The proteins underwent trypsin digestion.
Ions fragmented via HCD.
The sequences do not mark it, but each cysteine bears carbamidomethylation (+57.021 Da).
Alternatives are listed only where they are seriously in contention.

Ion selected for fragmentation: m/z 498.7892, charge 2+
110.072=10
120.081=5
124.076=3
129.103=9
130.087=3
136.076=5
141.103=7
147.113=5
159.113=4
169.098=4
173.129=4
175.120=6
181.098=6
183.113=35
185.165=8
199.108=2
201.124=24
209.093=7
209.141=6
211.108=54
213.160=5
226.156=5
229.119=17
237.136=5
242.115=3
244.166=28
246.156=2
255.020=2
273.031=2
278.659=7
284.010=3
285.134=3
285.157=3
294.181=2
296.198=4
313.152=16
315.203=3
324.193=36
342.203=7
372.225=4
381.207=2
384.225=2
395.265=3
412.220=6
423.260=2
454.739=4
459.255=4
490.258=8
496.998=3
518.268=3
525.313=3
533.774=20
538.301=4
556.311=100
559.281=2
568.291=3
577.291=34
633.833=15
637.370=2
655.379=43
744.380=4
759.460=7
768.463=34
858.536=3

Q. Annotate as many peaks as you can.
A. {"147.11": "y1+ +K", "244.17": "y2+ +P", "315.20": "y3+ +A", "372.23": "y4+ +G", "459.26": "y5+ +S", "556.31": "y6+ +P", "278.66": "y6++", "655.38": "y7+ +V", "768.46": "y8+ +I", "229.12": "b2+ +(ac)-SV", "342.20": "b3+ +I", "129.10": "y1-H2O+", "130.09": "y1-NH3+", "226.16": "y2-H2O+", "538.30": "y6-H2O+", "637.37": "y7-H2O+", "211.11": "b2-H2O+", "324.19": "b3-H2O+", "423.26": "b4-H2O+", "201.12": "a2+", "141.10": "int. AP-CO", "169.10": "int. AP", "185.17": "int. VI-CO", "213.16": "int. VI", "242.12": "int. PSG", "313.15": "int. PSGA"}

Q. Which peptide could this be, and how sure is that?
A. (ac)-SVIVPSGAPK (99%)

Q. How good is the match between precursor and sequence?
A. m/z calculated: 498.7898. Resulting error: -1.3 ppm.

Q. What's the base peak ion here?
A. m/z 556.311 is assigned as y6+, that is, the last 6 residues (PSGAPK), charge 1+.

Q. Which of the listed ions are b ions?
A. b2 and b3.

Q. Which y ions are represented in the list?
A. y1, y2, y3, y4, y5, y6, y7 and y8.